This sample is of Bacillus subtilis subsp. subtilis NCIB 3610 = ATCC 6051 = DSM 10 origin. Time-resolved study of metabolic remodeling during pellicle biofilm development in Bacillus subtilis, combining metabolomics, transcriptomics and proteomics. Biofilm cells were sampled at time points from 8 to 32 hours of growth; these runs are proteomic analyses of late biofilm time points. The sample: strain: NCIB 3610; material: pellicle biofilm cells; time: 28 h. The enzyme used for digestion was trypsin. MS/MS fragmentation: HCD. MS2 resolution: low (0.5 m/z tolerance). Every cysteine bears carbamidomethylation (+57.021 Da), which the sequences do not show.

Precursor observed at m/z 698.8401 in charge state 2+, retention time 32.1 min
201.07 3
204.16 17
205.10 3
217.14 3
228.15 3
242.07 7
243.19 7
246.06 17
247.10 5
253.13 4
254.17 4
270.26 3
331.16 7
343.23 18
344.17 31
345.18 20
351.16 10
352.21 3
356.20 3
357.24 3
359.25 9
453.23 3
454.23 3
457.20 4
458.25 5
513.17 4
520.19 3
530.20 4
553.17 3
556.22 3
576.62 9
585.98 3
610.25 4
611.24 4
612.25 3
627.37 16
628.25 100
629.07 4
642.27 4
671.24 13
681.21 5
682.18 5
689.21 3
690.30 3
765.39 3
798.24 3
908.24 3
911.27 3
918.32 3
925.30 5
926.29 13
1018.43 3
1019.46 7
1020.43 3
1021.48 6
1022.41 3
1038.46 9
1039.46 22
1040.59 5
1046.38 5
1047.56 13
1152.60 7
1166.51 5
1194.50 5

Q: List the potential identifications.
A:
1. GGMILCREEFGK	99%

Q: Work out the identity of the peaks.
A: 204.16 y2, 246.06 b3, 351.16 y3, 576.62 y9 2+, 1038.46 y8, 359.25 b4, 331.16 a4, 1021.48 y8-NH3, 925.30 y7, 1046.38 b9, 352.21 y3 iso1, 1018.43 a9, 228.15 b3-H2O, 765.39 y6, 1022.41 y8-NH3 iso1

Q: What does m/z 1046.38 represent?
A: That peak, m/z 1046.38, is b9: the first 9 residues (GGMILCREE), charge 1+.

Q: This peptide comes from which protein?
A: Serine hydroxymethyltransferase (glyA, P39148), residues 233 to 244.

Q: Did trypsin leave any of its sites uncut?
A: Cleavage did not occur after R7; the total is 1.

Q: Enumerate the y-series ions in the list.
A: y2, y3, y6, y7, y8 and y9.